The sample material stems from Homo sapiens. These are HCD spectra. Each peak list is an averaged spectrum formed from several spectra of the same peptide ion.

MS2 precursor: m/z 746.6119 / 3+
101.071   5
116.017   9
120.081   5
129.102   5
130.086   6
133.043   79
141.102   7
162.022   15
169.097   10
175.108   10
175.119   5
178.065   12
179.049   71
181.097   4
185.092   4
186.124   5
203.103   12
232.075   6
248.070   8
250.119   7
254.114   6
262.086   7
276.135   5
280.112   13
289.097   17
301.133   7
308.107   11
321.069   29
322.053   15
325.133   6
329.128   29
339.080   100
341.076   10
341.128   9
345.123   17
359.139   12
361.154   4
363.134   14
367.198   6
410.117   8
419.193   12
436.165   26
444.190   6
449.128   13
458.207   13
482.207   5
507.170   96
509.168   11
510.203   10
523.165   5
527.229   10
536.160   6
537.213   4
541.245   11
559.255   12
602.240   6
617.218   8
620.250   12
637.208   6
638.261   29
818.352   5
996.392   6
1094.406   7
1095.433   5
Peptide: TTC(+57.02)FQPTC(+57.02)VTSC(+57.02)C(+57.02)QPAC(+57.02)C(+57.02)
Estimated confidence: 99%
Modifications: carbamidomethylation on C3, carbamidomethylation on C8, carbamidomethylation on C12, carbamidomethylation on C13, carbamidomethylation on C17 and carbamidomethylation on C18
Molecular formula: C86H136N26O32S6
Theoretical neutral mass: 2236.8138 Da
Matched intensity: 78%
Bonds covered: 9 of 17
From protein: Keratin-associated protein 9-7 (KRTAP9-7, A8MTY7)
Location: 152-169
Organism: Homo sapiens
Order not shown by the fragments: P6-C8, V9-Q14
Peak annotations: 339.080 y2, 507.170 y4, 133.043 C(cam) immonium, 179.049 y1, 638.261 b5, 329.128 int. PAC(+57.02), 321.069 y2-18, 436.165 int. C(+57.02)FQ, 345.123 b3-18, 289.097 int. C(+57.02)Q, 363.134 b3, 458.207 int. PTC(+57.02)V, 280.112 int. C(+57.02)F-28, 449.128 int. C(+57.02)C(+57.02)Q, 559.255 int. PTC(+57.02)VT, 620.250 b5-18, 359.139 int. PTC(+57.02), 203.103 b2, 308.107 int. C(+57.02)F, 510.203 b4, 169.097 int. PA, 175.108 a2, 341.128 int. PTC(+57.02)-18, 410.117 y3, 248.070 int. SC(+57.02), 141.102 int. PA-28, 262.086 int. TC(+57.02), 536.160 int. SC(+57.02)C(+57.02)Q, 996.392 b8, 232.075 int. AC(+57.02), 276.135 int. FQ, 101.071 Q immonium, 818.352 b7-18, 120.081 F immonium, 482.207 a4, 537.213 int. TC(+57.02)FQ, 361.154 int. TC(+57.02)V, 185.092 b2-18